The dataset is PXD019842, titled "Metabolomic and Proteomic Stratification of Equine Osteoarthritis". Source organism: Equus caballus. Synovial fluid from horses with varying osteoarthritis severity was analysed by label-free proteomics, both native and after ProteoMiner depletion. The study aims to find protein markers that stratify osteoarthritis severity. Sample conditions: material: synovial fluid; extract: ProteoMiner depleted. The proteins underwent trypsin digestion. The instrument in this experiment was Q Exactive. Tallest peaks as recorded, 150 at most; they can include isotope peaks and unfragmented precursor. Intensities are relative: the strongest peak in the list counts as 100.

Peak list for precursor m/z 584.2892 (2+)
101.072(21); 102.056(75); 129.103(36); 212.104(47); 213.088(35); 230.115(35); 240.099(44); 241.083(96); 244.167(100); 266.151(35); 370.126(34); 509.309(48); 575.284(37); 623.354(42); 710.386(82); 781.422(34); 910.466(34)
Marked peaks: y2 = 244.17, y5 = 509.31, y7 = 623.35, y8 = 710.39, y9 = 781.42, y10 = 910.47, y1-H2O = 129.10, b2-H2O = 240.10, b2-NH3 = 241.08, b3-NH3 = 370.13, a1 = 101.07, a2 = 230.12, parent-H2O++ = 575.28, internal-GGP = 212.10, internal-PPA = 266.15, immonium E = 102.06
ID: QEEASGGPPAPK
Confidence: firm, 99%
Elemental formula: C49H78N14O19
Calculated monoisotopic mass: 1166.5568 Da
Mass error: +6.1 ppm
Bond coverage: 6 of 11
Species: Equus caballus
Observed mass: 1166.564 Da
Order taken from the database: Q1-E2, P8-A10, P11-K12